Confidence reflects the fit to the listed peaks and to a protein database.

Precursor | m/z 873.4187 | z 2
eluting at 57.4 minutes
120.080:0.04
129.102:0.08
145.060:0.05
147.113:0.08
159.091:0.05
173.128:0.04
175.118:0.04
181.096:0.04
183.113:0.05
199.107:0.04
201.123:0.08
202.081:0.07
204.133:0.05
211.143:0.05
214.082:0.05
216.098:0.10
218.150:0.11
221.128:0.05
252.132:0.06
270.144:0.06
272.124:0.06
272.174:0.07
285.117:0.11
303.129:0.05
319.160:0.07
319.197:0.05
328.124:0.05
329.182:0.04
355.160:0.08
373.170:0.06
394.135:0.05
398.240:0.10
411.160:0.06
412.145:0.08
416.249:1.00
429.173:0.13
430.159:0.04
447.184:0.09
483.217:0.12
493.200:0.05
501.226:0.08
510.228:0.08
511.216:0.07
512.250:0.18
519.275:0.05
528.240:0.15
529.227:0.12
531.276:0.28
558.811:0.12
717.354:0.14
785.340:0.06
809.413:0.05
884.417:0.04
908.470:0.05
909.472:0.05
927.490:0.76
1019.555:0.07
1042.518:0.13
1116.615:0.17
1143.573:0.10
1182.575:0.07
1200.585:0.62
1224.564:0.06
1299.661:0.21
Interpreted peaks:
- 147.113: y1 +K
- 218.150: y2 +A
- 319.197: y3 +T
- 416.249: y4 +P
- 531.276: y5 +D
- 717.354: y6 +W
- 927.490: y8 +PL
- 1042.518: y9 +D
- 1143.573: y10 +T
- 1200.585: y11 +G
- 1299.661: y12 +V
- 145.060: b2 +GS
- 447.184: b5 +SNT
- 129.102: y1-H2O
- 201.123: y2-NH3
- 398.240: y4-H2O
- 1182.575: y11-H2O
- 214.082: b3-H2O
- 328.124: b4-H2O
- 429.173: b5-H2O
- 430.159: b5-NH3
- 528.240: b6-H2O
- 529.227: b6-NH3
- 181.096: int PT-H2O
- 199.107: int PT
- 202.081: int SN
- 211.143: int PL
- 216.098: int NT
- 252.132: int PTA-H2O
- 270.144: int PTA
- 285.117: int SNT-H2O
- 303.129: int SNT
- 373.170: int VGTD
- 512.250: int DPLW
- 159.091: imm(W)
Top candidate: GSSNTVGTDPLWDPTAK (prob. 99%)
Molecular formula: C75H116N20O28 | Mass error: -2.3 ppm | Intensity explained: 74% | Backbone bonds with an ion: 12 of 16 | Neutral mass: 1744.823 Da | Order not fixed by the main ion series: G1-S2, S3-T5, P10-L11

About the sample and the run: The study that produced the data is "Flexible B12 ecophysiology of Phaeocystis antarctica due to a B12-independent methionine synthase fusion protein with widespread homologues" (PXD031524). The sample under study is from Phaeocystis antarctica. Proteolysis: trypsin. Which instrument? Q Exactive.